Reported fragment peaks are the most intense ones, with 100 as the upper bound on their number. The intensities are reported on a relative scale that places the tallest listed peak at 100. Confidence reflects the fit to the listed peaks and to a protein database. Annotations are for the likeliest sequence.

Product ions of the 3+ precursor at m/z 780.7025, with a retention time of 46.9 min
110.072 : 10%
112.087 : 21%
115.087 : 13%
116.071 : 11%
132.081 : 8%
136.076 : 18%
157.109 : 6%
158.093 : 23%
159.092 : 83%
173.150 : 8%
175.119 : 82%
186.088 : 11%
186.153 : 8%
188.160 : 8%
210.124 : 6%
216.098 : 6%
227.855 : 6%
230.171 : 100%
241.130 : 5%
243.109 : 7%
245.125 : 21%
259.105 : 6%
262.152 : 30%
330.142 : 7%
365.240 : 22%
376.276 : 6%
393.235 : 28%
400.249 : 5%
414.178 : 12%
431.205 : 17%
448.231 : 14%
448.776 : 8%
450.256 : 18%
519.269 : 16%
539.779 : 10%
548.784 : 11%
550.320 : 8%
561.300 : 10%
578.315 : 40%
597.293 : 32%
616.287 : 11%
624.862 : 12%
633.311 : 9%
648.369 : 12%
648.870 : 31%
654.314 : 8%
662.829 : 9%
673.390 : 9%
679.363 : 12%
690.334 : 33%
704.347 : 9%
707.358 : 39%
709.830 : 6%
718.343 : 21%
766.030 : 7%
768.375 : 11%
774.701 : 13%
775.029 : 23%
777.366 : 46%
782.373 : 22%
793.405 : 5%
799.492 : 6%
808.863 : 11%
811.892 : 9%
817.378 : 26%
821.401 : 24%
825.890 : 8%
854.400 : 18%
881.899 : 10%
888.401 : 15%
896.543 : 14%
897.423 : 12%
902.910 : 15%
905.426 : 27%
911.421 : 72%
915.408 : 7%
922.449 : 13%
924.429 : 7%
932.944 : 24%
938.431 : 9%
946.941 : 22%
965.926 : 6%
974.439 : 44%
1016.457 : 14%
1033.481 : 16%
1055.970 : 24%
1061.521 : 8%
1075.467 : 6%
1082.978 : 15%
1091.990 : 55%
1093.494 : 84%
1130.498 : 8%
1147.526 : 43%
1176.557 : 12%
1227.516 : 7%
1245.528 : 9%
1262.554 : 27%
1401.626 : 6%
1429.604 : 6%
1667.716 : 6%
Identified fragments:
| m/z | ion |
|---|---|
| 175.119 | y1 +R |
| 262.152 | y2 +S |
| 448.231 | y3 +W |
| 519.269 | y4 +A |
| 633.311 | y5 +N |
| 690.334 | y6 +G |
| 777.366 | y7 +S |
| 905.426 | y8 +Q |
| 1033.481 | y9 +Q |
| 1147.526 | y10 +N |
| 1262.554 | y11 +D |
| 709.830 | y12++ +R |
| 817.378 | y14++ +NT |
| 881.899 | y15++ +E |
| 974.439 | y17++ +GQ |
| 393.235 | b1 +(+229.16)-Y |
| 450.256 | b2 +G |
| 578.315 | b3 +Q |
| 707.358 | b4 +E |
| 821.401 | b5 +N |
| 922.449 | b6 +T |
| 539.779 | b7++ +R |
| 597.293 | b8++ +D |
| 654.314 | b9++ +N |
| 718.343 | b10++ +Q |
| 782.373 | b11++ +Q |
| 825.890 | b12++ +S |
| 854.400 | b13++ +G |
| 911.421 | b14++ +N |
| 946.941 | b15++ +A |
| 157.109 | y1-H2O |
| 158.093 | y1-NH3 |
| 245.125 | y2-NH3 |
| 431.205 | y3-NH3 |
| 616.287 | y5-NH3 |
| 888.401 | y8-NH3 |
| 1016.457 | y9-NH3 |
| 1130.498 | y10-NH3 |
| 1245.528 | y11-NH3 |
| 1401.626 | y12-NH3 |
| 808.863 | y14-NH3++ |
| 965.926 | y17-NH3++ |
| 1061.521 | b7-NH3 |
| 1176.557 | b8-NH3 |
| 902.910 | b14-NH3++ |
| 938.431 | b15-NH3++ |
| 365.240 | a1 |
| 550.320 | a3 |
| 679.363 | a4 |
| 793.405 | a5 |
| 774.701 | prec-H2O+++ |
| 775.029 | prec-NH3+++ |
| 186.088 | internal GQ |
| 216.098 | internal NT |
| 243.109 | internal NQ |
| 259.105 | internal SGN |
| 330.142 | internal SGNA |
| 112.087 | immonium R-NH3 |
| 136.076 | immonium Y |
| 159.092 | immonium W |
| 230.171 | intact tag |
Interpretation: (+229.16)-YGQENTRDNQQSGNAWSR
Posterior probability: 99%
Calculated mass: 2339.0842 Da
Precursor mass error: +0.6 ppm
Bonds covered: 17 of 17
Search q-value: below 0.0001
Protein match: Acinus, isoform A (Acn, Q9VJ12)
Position in protein: 540-557
Organism: Drosophila melanogaster
Neutral mass: 2339.086 Da
Residues whose order the peaks leave open: none

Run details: Taxonomy: Drosophila melanogaster. Recorded for this sample: extract: iPOND streptavidin pull-down of EdU-labelled nascent chromatin; multiplexed conditions: EdU pulse and thymidine chase replicates. Proteins were subjected to digestion with trypsin. The method of fragmentation was HCD.